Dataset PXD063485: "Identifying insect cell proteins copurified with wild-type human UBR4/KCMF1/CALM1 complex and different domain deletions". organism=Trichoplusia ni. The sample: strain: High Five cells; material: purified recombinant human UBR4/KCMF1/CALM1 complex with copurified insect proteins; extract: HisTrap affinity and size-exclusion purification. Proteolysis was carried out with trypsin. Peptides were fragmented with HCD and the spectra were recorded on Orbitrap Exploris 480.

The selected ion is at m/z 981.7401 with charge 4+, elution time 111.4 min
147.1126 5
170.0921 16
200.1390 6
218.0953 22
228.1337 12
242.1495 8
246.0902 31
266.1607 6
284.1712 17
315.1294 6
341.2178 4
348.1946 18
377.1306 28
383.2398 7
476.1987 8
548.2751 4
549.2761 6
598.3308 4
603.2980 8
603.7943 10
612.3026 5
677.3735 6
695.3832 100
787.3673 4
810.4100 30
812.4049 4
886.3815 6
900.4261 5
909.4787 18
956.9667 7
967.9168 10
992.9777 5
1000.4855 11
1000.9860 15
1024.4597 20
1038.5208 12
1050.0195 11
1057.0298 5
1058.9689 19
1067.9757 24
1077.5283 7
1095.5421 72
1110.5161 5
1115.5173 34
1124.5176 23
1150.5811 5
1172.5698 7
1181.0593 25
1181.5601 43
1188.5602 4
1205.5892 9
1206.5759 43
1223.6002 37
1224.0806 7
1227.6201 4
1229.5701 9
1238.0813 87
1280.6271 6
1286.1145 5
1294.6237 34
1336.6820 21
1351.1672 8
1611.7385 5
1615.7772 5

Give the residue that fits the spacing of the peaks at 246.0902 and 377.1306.
They sit 131.0404 apart, and that matches methionine (M) (residue mass 131.0405).

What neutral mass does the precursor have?
The value is 3922.931 Da, the product of (m/z − 1.00728) and 4.

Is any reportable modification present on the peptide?
Yes, carbamidomethylation on C15.

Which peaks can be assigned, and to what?
147.11: y1, 200.14: int(LN-CO), 218.10: a2, 228.13: int(LN), 242.15: int(IQ), 246.09: b2, 266.16: y2-H2O, 284.17: y2, 315.13: int(QGE), 341.22: int(ILN), 348.19: y6 2+, 377.13: b3, 383.24: y3, 476.20: b4, 548.28: y10 2+, 549.28: int(PSQVH), 598.33: y5, 603.30: y11-H2O 2+, 603.79: y11-NH3 2+, 612.30: y11 2+, 677.37: y6-H2O, 695.38: y6, 810.41: y7, 886.38: b15 2+, 909.48: y8, 967.92: b16 2+, 1024.46: b17 2+, 1038.52: y9, 1058.97: b18-H2O 2+, 1067.98: b18 2+, 1077.53: y10-H2O, 1095.54: y10, 1115.52: b19-H2O 2+, 1124.52: b19 2+, 1181.06: b20 2+, 1181.56: b20 2+ isotope, 1205.59: y11-H2O, 1206.58: y11-NH3, 1223.60: y11, 1229.57: b21-NH3 2+, 1238.08: b21 2+, 1286.11: b22-NH3 2+, 1294.62: b22 2+, 1336.68: y12, 1351.17: b23 2+, 1611.74: b14

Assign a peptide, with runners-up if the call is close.
  NMMVSLSPDRTNQHC(cam)YISILNIIQGEVDPSQVHK (0.99)

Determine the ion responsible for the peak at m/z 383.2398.
The signal at m/z 383.2398 corresponds to y3, namely the last 3 residues (VHK), charge 1+.